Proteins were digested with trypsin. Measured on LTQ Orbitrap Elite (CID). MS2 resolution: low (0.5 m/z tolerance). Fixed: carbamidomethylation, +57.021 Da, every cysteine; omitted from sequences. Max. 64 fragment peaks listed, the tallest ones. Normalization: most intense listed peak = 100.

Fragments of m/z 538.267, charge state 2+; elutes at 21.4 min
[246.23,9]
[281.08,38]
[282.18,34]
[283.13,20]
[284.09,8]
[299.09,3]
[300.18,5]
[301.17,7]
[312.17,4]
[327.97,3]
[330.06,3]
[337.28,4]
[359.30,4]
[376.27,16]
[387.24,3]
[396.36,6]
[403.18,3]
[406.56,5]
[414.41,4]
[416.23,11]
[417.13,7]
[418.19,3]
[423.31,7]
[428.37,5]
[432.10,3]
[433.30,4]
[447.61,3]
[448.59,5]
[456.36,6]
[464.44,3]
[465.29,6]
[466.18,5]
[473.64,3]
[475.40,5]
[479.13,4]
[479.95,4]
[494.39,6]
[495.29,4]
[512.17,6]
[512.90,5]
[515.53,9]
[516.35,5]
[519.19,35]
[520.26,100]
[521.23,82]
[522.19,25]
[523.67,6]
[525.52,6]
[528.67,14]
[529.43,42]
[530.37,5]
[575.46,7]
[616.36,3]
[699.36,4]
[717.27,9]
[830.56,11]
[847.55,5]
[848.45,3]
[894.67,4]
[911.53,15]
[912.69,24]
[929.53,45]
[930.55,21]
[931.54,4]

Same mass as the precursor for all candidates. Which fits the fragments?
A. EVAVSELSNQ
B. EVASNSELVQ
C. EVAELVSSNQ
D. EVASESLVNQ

B, i.e. EVASNSELVQ. Match counts for b and y ions: 3 for A, 9 for B, 3 for C and 6 for D.

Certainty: 99%
Labelled peaks: 246.23 (y_2); 300.18 (b_3); 387.24 (b_4); 529.43 (precursor-18(2+)); 575.46 (y_5); 699.36 (b_7-18); 717.27 (b_7); 830.56 (b_8); 847.55 (y_8); 848.45 (y_8 iso1); 911.53 (b_9-18); 912.69 (b_9-17); 929.53 (b_9); 930.55 (b_9 iso1)